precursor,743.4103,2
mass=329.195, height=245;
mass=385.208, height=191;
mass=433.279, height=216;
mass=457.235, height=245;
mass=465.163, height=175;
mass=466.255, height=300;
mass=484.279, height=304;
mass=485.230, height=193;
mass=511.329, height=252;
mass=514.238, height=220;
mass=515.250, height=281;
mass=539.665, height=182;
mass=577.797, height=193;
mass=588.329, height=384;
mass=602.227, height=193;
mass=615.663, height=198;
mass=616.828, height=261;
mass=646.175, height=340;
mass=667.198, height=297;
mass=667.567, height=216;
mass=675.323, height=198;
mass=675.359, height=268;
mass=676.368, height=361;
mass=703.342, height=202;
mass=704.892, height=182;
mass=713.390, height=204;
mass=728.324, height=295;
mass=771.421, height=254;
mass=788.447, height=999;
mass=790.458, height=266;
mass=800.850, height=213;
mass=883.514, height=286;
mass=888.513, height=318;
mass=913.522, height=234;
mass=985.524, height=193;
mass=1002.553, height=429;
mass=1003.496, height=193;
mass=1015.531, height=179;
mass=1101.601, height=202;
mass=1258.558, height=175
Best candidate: ALAEVDVISLEQAK
Probability: 0.90
Precursor error: -1.7 ppm
Explained intensity: 36%
Bonds covered: 5 of 13
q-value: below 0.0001
Protein: WD repeat-containing protein 46 (WDR46, Q5EA82)
Protein positions: 515-528
Measured neutral mass: 1484.806 Da
Peak identities:
mass=329.195, height=245 [none];
mass=385.208, height=191 [b4];
mass=433.279, height=216 [none];
mass=457.235, height=245 [y4-H2O];
mass=465.163, height=175 [none];
mass=466.255, height=300 [b5-H2O];
mass=484.279, height=304 [b5];
mass=485.230, height=193 [none];
mass=511.329, height=252 [none];
mass=514.238, height=220 [none];
mass=515.250, height=281 [none];
mass=539.665, height=182 [none];
mass=577.797, height=193 [none];
mass=588.329, height=384 [y5];
mass=602.227, height=193 [none];
mass=615.663, height=198 [none];
mass=616.828, height=261 [none];
mass=646.175, height=340 [none];
mass=667.198, height=297 [none];
mass=667.567, height=216 [none];
mass=675.323, height=198 [none];
mass=675.359, height=268 [y6];
mass=676.368, height=361 [none];
mass=703.342, height=202 [none];
mass=704.892, height=182 [none];
mass=713.390, height=204 [none];
mass=728.324, height=295 [none];
mass=771.421, height=254 [y7-NH3];
mass=788.447, height=999 [y7];
mass=790.458, height=266 [none];
mass=800.850, height=213 [none];
mass=883.514, height=286 [none];
mass=888.513, height=318 [none];
mass=913.522, height=234 [none];
mass=985.524, height=193 [y9-NH3];
mass=1002.553, height=429 [y9];
mass=1003.496, height=193 [none];
mass=1015.531, height=179 [none];
mass=1101.601, height=202 [y10];
mass=1258.558, height=175 [none]

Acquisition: Species of origin: Bos taurus. Proteolysis: trypsin. Measured on timsTOF.